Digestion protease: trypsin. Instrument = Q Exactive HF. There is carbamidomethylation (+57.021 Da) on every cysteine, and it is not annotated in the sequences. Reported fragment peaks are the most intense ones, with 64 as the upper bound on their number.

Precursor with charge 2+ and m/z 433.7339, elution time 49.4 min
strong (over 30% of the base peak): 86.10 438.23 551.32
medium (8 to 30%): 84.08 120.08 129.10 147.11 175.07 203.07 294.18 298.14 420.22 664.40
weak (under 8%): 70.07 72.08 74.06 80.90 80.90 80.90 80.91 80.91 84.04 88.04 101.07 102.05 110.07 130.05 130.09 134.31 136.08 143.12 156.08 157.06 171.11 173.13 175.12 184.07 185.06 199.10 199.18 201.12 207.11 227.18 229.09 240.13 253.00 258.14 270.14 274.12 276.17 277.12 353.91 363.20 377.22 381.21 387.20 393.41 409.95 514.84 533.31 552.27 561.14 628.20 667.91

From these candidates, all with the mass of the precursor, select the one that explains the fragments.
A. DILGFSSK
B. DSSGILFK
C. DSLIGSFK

The answer is C. Matching the b and y ions to the spectrum gives 1 for A, 4 for B and 7 for C.

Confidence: confident
Interpreted peaks:
imm(K-NH3): 84.08
imm(L/I): 86.10
a1+: 88.04
imm(F): 120.08
y1-H2O+: 129.10
y1-NH3+: 130.09
int(IG-CO): 143.12
y1+: 147.11
int(IG): 171.11
int(SL-CO): 173.13
a2+: 175.07
b2-H2O+: 185.06
int(LI-CO): 199.18
int(SL): 201.12
b2+: 203.07
int(LI): 227.18
int(IGS-H2O): 240.13
int(IGS): 258.14
y2-H2O+: 276.17
y2+: 294.18
b3-H2O+: 298.14
y3-H2O+: 363.20
y3+: 381.21
y4-H2O+: 420.22
y4+: 438.23
y5-H2O+: 533.31
y5+: 551.32
y6+: 664.40